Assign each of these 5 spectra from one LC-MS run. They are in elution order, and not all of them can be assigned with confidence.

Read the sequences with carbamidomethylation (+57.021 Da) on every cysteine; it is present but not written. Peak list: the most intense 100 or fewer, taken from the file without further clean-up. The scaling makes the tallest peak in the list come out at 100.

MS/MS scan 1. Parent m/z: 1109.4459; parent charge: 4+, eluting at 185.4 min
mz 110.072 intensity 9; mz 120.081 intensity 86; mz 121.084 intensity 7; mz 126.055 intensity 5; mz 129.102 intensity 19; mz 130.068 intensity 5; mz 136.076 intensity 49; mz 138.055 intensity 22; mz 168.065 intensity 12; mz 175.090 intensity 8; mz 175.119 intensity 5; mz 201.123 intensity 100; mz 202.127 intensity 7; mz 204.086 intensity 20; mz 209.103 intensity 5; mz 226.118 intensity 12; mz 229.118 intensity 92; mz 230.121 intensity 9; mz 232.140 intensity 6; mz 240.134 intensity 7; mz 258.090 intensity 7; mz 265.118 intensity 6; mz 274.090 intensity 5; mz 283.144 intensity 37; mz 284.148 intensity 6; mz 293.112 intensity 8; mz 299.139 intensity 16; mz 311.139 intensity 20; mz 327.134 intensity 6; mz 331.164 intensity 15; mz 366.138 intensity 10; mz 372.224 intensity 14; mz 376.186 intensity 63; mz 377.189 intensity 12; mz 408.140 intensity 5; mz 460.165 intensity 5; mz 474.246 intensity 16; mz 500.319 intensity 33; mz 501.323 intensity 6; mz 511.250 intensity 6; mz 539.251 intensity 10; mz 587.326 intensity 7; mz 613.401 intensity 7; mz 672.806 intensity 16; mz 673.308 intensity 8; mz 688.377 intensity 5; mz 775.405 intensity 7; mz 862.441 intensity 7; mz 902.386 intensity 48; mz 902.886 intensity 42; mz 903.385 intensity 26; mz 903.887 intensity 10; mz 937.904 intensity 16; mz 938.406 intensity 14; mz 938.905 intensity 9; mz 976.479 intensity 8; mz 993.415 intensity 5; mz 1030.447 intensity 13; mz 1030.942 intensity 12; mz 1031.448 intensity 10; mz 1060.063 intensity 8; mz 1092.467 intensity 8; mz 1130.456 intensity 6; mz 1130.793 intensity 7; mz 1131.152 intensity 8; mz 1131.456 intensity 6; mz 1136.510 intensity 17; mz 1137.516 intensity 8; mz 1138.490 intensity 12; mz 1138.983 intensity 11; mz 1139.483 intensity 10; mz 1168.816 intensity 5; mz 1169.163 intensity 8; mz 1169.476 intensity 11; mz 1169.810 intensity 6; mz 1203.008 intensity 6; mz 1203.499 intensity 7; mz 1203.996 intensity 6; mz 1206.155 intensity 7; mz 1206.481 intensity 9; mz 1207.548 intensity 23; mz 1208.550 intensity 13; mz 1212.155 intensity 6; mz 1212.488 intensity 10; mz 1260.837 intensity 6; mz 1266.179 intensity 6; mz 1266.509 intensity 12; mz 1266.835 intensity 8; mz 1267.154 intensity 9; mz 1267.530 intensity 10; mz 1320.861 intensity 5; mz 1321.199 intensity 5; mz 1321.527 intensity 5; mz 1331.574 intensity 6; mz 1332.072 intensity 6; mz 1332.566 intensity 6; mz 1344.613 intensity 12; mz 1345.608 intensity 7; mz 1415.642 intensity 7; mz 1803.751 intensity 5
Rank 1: DIFYY[Phospho]EDDSEGEDIEKESEGQAPCMAHACNSSTLGGQGR picked at isotope +2
Posterior probability: 65%
Also possible: DIFYYEDDS[Phospho]EGEDIEKESEGQAPCMAHACNSSTLGGQGR picked at isotope +2 (confidence 30%)
Identified fragments, assuming the first:
a2	201.123
b2	229.118
Imm-F	120.081
b3	376.186
Imm-Y	136.076
y17²⁺	902.386
y17²⁺ M+1	902.886
int FY-CO	283.144
y17²⁺ M+2	903.385
y12	1207.548
int FY	311.139
y11	1136.510
y13²⁺	672.806
y18²⁺	937.904
y5	474.246
y18²⁺ M+1	938.406
y20²⁺	1030.447
y12 M+1	1208.550
b3 M+1	377.189
y20²⁺ M+1	1030.942
y22²⁺	1138.490
y13	1344.613
y22²⁺ M+1	1138.983
b4	539.251
y22²⁺ M+2	1139.483
y17²⁺ M+3	903.887
y20²⁺ M+2	1031.448
y18²⁺ M+2	938.905
Imm-H	110.072
b2 M+1	230.121
y11 M+1	1137.516
y10	976.479
y13²⁺ M+1	673.308
Imm-F M+1	121.084
y13 M+1	1345.608
a2 M+1	202.127
y6	587.326
y9	862.441
y8	775.405
int PC	258.090
y14	1415.642
y25²⁺	1331.574
int FY-CO M+1	284.148
y2	232.140
y25²⁺ M+1	1332.072
y25²⁺ M+2	1332.566
y23²⁺	1203.008
y1	175.119
y19-NH3²⁺	993.415
y7	688.377
int AH	209.103
y17	1803.751
int APCM	460.165

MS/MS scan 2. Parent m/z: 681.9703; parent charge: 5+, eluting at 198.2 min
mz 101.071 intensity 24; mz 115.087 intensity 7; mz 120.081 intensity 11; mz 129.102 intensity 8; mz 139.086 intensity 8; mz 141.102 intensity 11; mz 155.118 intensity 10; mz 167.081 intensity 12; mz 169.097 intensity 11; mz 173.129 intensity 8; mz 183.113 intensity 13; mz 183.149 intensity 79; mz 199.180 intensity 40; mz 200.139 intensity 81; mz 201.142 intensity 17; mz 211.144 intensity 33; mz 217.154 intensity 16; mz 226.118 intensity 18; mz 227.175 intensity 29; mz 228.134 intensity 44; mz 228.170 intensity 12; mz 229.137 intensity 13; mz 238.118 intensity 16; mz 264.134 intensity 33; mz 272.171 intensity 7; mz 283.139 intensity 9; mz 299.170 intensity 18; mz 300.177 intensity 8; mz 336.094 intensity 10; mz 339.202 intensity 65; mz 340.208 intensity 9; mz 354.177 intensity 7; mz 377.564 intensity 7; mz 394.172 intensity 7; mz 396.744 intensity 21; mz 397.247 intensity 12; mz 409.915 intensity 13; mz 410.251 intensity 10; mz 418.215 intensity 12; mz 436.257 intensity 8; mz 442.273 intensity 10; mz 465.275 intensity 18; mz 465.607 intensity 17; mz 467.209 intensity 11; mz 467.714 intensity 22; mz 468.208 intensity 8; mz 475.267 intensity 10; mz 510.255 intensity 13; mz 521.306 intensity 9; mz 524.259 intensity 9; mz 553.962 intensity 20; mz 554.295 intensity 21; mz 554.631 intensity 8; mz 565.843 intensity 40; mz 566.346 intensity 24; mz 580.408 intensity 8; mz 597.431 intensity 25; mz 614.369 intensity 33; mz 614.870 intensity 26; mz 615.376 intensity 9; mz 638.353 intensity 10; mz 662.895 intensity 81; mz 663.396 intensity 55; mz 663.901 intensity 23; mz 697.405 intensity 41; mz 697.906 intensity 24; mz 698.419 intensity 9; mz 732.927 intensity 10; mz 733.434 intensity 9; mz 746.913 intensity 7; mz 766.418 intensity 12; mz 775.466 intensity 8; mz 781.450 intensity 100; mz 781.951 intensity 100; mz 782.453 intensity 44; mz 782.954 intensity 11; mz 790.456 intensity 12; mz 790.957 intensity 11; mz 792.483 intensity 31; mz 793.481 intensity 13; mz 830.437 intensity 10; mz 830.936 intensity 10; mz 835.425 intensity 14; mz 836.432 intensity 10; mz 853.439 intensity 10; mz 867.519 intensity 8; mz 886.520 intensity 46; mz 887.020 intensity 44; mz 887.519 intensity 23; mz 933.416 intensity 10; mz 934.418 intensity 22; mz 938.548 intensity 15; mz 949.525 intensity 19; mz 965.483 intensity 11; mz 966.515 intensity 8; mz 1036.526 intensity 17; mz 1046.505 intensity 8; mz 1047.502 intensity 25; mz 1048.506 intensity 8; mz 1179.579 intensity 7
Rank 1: ILEGPQQSLSGSPLQPIPAS[Phospho]PPPQIPPGLRPR picked at isotope +1
Posterior probability: 98%
Modified residues: phosphorylation on S20
Share of listed intensity explained: 65%
Bond coverage: 10 of 31
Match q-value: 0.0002
Identified fragments:
y15-H3PO4²⁺ M+1	781.951
y15-H3PO4²⁺	781.450
y12²⁺	662.895
int PL-CO	183.149
int PLQ	339.202
y12²⁺ M+1	663.396
y17-H3PO4²⁺	886.520
y15-H3PO4²⁺ M+2	782.453
y17-H3PO4²⁺ M+1	887.020
y13-H3PO4²⁺	697.405
a2	199.180
y10²⁺	565.843
int PL	211.144
y11²⁺	614.369
y7	792.483
b2	227.175
y11²⁺ M+1	614.870
Imm-Q	101.071
y13-H3PO4²⁺ M+1	697.906
y10²⁺ M+1	566.346
y17-H3PO4²⁺ M+2	887.519
y12²⁺ M+2	663.901
y7²⁺	396.744
int PQQSL	554.295
y15³⁺	553.962
int PQ	226.118
b10-NH3	1036.526
b8-H2O	835.425
y7 M+1	793.481
y11³⁺	409.915
y7²⁺ M+1	397.247
y15-H3PO4²⁺ M+3	782.954
int PA-CO	141.102
int PA	169.097
y14-H3PO4²⁺	732.927
int PAS[Phospho]	336.094
b8	853.439
y15²⁺	830.437
y11³⁺ M+1	410.251
b6	638.353
b8-H2O M+1	836.432
y15²⁺ M+1	830.936
y11²⁺ M+2	615.376
int PLQ M+1	340.208
int GPQ	283.139
y14-H3PO4²⁺ M+1	733.434
int PLQP	436.257
b9	966.515
y2	272.171
y10³⁺	377.564
int PQQ	354.177

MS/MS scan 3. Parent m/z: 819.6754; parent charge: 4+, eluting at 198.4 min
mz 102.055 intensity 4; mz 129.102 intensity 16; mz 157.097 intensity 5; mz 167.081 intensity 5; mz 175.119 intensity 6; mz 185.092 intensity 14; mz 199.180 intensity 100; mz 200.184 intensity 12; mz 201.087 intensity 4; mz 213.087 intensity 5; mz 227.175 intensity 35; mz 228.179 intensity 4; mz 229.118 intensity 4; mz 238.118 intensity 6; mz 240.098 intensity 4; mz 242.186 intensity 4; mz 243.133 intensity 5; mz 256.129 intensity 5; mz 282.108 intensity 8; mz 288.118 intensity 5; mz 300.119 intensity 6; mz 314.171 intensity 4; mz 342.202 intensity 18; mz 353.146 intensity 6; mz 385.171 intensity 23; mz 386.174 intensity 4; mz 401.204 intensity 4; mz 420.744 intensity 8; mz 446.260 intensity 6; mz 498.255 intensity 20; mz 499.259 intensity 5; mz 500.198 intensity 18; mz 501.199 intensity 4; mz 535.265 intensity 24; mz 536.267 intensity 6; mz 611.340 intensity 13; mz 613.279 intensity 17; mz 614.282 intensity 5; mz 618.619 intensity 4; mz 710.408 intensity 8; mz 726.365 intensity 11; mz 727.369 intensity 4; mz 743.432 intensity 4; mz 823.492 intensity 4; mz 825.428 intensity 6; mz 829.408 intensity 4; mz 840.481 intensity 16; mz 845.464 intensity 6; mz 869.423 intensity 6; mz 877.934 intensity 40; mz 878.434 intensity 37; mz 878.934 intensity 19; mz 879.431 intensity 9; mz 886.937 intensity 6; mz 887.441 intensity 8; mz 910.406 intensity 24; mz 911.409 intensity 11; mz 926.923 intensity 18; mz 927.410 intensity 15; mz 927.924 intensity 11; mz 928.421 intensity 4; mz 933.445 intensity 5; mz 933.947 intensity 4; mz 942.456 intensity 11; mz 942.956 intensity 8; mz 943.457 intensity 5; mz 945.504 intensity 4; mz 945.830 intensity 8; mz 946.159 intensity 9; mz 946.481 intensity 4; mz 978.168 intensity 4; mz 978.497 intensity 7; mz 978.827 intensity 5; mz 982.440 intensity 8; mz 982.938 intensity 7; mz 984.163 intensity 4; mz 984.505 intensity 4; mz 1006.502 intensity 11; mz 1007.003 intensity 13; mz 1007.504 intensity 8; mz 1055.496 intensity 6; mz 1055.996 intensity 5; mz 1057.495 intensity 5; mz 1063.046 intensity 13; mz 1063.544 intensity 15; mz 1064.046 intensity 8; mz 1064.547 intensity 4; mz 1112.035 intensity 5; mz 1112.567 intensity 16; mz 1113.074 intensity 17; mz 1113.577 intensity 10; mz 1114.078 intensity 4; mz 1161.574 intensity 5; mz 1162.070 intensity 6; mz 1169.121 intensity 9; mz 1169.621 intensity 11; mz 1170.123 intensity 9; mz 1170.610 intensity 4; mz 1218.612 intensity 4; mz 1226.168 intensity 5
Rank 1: LLDPSAEIIVLKEPPTIRPNS[Phospho]PYDLCSR picked at isotope +2
Posterior probability: 98%
Modified residues: phosphorylation on S21
Share of listed intensity explained: 70%
Bond coverage: 10 of 27
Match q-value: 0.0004
Identified fragments:
a2	199.180
y15-H3PO4²⁺	877.934
y15-H3PO4²⁺ M+1	878.434
b2	227.175
y7	910.406
y4	535.265
int PSAE	385.171
int PSAEI	498.255
y15-H3PO4²⁺ M+2	878.934
y15²⁺	926.923
b3	342.202
y18-H3PO4²⁺ M+1	1063.544
int PS	185.092
y18-H3PO4²⁺	1063.046
y17-H3PO4²⁺ M+1	1007.003
int PSAEII	611.340
a2 M+1	200.184
y17-H3PO4²⁺	1006.502
y7 M+1	911.409
y20-H3PO4²⁺ M+1	1169.621
b7	726.365
y16-H3PO4²⁺	942.456
y20-H3PO4²⁺	1169.121
y20-H3PO4²⁺ M+2	1170.123
y15-H3PO4²⁺ M+3	879.431
y18-H3PO4²⁺ M+2	1064.046
y16-H3PO4²⁺ M+1	942.956
y16-H2O²⁺	982.440
int DPS-H2O	282.108
y17-H3PO4²⁺ M+2	1007.504
y16-H2O²⁺ M+1	982.938
y17²⁺	1055.496
int PSA-H2O	238.118
int DPS	300.119
y1	175.119
y4 M+1	536.267
y19²⁺ M+1	1162.070
int PSA	256.129
y17²⁺ M+1	1055.996
int DP	213.087
y16-H3PO4²⁺ M+2	943.457
int SAE	288.118
y18²⁺	1112.035
int EI	243.133
int PSAEI M+1	499.259
int PS-H2O	167.081
int PS-CO	157.097
y19²⁺	1161.574
int LK	242.186
int PSAE M+1	386.174
b2 M+1	228.179
Imm-E	102.055
y14-H3PO4²⁺	829.408
int AEI	314.171
b7 M+1	727.369
int SAEI	401.204
int LD	229.118
int AE	201.087
y18-H3PO4²⁺ M+3	1064.547

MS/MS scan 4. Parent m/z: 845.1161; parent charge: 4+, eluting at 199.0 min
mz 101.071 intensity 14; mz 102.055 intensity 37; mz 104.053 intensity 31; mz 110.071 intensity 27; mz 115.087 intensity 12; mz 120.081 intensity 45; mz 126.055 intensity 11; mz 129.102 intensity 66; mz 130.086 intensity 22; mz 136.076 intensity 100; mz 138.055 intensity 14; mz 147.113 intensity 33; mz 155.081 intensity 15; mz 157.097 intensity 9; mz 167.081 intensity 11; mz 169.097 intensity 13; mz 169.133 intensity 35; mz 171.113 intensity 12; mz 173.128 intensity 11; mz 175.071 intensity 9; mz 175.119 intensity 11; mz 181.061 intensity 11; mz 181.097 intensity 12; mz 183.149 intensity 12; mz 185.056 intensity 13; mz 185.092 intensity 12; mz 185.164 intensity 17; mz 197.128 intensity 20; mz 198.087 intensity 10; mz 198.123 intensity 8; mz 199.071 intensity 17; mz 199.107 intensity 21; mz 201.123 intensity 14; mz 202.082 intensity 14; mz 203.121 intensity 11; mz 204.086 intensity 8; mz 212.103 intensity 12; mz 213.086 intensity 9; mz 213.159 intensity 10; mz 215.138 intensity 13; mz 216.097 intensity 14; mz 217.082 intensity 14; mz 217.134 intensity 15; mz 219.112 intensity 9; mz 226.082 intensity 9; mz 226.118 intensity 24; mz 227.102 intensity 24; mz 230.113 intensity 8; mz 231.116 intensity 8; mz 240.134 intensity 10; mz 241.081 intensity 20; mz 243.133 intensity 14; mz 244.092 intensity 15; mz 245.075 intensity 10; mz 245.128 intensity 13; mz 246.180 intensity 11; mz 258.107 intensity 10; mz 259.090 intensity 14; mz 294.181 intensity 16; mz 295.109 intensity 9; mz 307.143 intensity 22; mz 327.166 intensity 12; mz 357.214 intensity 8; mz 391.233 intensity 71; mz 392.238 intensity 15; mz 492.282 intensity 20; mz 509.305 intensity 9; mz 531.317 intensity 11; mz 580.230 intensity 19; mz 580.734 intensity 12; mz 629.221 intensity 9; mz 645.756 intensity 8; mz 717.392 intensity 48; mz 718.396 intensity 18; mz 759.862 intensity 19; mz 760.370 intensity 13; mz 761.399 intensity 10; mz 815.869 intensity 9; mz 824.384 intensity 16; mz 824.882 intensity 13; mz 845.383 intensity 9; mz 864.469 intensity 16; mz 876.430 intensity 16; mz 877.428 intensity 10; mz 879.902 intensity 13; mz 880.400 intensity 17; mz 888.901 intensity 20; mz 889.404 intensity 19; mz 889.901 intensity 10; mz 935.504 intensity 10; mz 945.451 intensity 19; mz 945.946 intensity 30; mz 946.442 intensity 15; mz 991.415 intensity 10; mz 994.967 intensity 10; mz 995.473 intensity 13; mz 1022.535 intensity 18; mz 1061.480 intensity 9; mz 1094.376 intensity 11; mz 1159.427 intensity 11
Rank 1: SNS[Phospho]TLS[Phospho]KSEYMVIEEGGMNHSAFPQTPFK picked at isotope +1
Posterior probability: 35%
Also possible: SNST[Phospho]LS[Phospho]KSEYMVIEEGGMNHSAFPQTPFK picked at isotope +1 (confidence 20%); SNS[Phospho]T[Phospho]LSKSEYMVIEEGGMNHSAFPQTPFK picked at isotope +1 (confidence 20%); SNS[Phospho]TLSKS[Phospho]EYMVIEEGGMNHSAFPQTPFK picked at isotope +1 (confidence 10%); something else (confidence 15%)
Identified fragments, assuming the first:
Imm-Y	136.076
y3	391.233
y1-H2O	129.102
y6	717.392
Imm-F	120.081
Imm-E	102.055
y1	147.113
Imm-M	104.053
y17²⁺ M+1	945.946
Imm-H	110.071
int PQ	226.118
y1-NH3	130.086
int TP	199.107
y16²⁺	888.901
int TL-H2O	197.128
int EE-H2O	241.081
y4	492.282
b10-H3PO4²⁺	580.230
y16²⁺ M+1	889.404
y17²⁺	945.451
y14²⁺	759.862
y6 M+1	718.396
y9	1022.535
int VI-CO	185.164
y16-NH3²⁺	880.400
int SE-H2O	199.071
y7	864.469
y15²⁺	824.384
y2	294.181
int EGG	244.092
y3 M+1	392.238
y17²⁺ M+2	946.442
int FP-CO	217.134
Imm-Q	101.071
int SE	217.082
b2	202.082
int EE	259.090
int IE	243.133
int TL	215.138
int FP	245.128
b2-NH3	185.056
y14²⁺ M+1	760.370
y15²⁺ M+1	824.882
y18²⁺ M+1	995.473
y16-H2O²⁺	879.902
b10-H3PO4²⁺ M+1	580.734
int PQT	327.166
int QT-H2O	212.103
int TP-CO	171.113
int TP-H2O	181.097
b9	1094.376
int MV-CO	203.121
y8	935.504
int VI	213.159
y18²⁺	994.967
y16²⁺ M+2	889.901
int EGG-H2O	226.082
y15-NH3²⁺	815.869
int YM	295.109
b10²⁺	629.221
int AF	219.112
int PQ-CO	198.123
int MV	231.116
int QT	230.113
b11-H3PO4²⁺	645.756

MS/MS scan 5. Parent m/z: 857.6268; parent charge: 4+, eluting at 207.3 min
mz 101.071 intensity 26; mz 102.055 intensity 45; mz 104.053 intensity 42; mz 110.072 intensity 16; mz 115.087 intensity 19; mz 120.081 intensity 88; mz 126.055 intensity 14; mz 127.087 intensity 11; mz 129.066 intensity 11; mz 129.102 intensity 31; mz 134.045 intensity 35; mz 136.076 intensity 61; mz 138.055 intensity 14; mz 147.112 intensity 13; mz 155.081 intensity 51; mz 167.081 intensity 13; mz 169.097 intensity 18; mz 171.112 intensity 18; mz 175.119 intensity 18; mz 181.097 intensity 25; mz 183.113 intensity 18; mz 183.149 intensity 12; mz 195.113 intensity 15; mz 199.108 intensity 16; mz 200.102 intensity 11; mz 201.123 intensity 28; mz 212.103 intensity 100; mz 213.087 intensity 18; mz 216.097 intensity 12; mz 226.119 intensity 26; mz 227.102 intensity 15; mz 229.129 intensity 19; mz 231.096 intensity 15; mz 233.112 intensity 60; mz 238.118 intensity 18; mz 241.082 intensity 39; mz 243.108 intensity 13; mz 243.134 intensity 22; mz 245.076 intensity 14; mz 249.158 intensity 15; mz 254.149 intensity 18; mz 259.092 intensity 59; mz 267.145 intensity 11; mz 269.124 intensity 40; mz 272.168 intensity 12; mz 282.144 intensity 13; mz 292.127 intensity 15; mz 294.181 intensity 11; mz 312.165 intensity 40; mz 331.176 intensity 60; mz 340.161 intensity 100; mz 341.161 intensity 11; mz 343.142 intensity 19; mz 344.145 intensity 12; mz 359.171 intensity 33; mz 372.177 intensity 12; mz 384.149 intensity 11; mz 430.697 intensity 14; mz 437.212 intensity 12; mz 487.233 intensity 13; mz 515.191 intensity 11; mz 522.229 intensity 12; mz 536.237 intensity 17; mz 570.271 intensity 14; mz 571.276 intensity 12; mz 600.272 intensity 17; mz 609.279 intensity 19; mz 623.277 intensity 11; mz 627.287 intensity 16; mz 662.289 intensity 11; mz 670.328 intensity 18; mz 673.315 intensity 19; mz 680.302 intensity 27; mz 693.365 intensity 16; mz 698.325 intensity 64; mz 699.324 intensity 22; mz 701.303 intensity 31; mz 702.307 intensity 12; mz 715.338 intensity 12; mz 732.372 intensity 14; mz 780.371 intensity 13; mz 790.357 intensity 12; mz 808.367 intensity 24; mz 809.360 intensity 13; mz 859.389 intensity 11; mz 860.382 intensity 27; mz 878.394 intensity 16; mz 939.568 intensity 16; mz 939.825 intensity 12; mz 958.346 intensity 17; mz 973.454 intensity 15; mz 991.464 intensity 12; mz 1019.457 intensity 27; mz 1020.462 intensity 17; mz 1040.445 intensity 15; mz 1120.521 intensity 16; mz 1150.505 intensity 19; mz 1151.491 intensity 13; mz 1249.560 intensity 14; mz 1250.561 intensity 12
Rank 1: LYQSAGGMPGGMPGGFPGGGAPPSGGASS[Phospho]GPTIEEVD picked at isotope +1
Posterior probability: 25%
Also possible: LYQSAGGMPGGMPGGFPGGGAPPSGGAS[Phospho]SGPTIEEVD picked at isotope +1 (confidence 20%); LYQSAGGMPGGMPGGFPGGGAPPSGGASSGPT[Phospho]IEEVD picked at isotope +1 (confidence 10%); something else (confidence 45%)
Identified fragments, assuming the first:
Imm-F	120.081
Imm-Y	136.076
y2	233.112
Imm-E	102.055
Imm-M	104.053
y1	134.045
b11	1019.457
Imm-Q	101.071
b8	808.367
b12	1150.505
b11 M+1	1020.462
a2	249.158
a8	780.371
y3-H2O	344.145
a11	991.464
b8-H2O	790.357
y8	859.389

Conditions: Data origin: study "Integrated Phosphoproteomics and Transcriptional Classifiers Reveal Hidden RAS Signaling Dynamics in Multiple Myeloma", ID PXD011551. The sample was prepared from Homo sapiens. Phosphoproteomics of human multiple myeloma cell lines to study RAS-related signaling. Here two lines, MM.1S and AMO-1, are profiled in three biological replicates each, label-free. The sample: health: multiple myeloma; strain: AMO-1; extract: phosphopeptide enrichment (Fe3+-IMAC). The protease used was trypsin. Spectra were recorded on Q Exactive Plus using HCD fragmentation.